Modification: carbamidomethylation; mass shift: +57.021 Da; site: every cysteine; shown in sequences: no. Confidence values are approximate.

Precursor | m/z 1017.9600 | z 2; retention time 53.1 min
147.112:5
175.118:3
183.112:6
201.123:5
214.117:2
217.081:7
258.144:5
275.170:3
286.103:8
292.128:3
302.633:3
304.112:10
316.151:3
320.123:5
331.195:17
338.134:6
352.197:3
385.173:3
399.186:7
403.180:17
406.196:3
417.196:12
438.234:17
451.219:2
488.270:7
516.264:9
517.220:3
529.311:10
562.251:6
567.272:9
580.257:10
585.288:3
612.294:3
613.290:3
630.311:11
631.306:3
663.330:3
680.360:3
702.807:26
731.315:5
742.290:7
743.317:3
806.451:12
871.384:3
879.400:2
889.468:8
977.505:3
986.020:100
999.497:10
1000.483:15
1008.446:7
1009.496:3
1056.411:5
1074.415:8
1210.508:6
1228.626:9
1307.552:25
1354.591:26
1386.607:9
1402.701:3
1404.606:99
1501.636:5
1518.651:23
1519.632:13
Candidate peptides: {"ISSEVNPPSDETDSSSAPSK isolated at M+1": 0.90}
Formula: C82H132N22O38 | Calculated monoisotopic mass: 2032.9073 Da | Cleavages seen: 11 of 19 | From protein: Eukaryotic translation initiation factor 4 gamma 2 (EIF4G2, P78344) | Order taken from the database: I1-S2, S3-E4, S9-D10, T12-D13, S14-A17, P18-S19
Marked peaks:
147.11	y1
331.20	y3
663.33	y7
879.40	y9
1008.45	y10
1210.51	y12
1307.55	y13
1404.61	y14
702.81	y14(2+)
1518.65	y15
201.12	b2
417.20	b4
516.26	b5
630.31	b6
1386.61	y14-18
1501.64	y15-17
183.11	b2-18
399.19	b4-18
612.29	b6-18
488.27	a5
214.12	int(VN)
217.08	int(SE)
286.10	int(SSE-18)
304.11	int(SSE)
316.15	int(SEV)
403.18	int(SSEV)

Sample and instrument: The sample was taken from Homo sapiens. Ion dissociation was performed by HCD.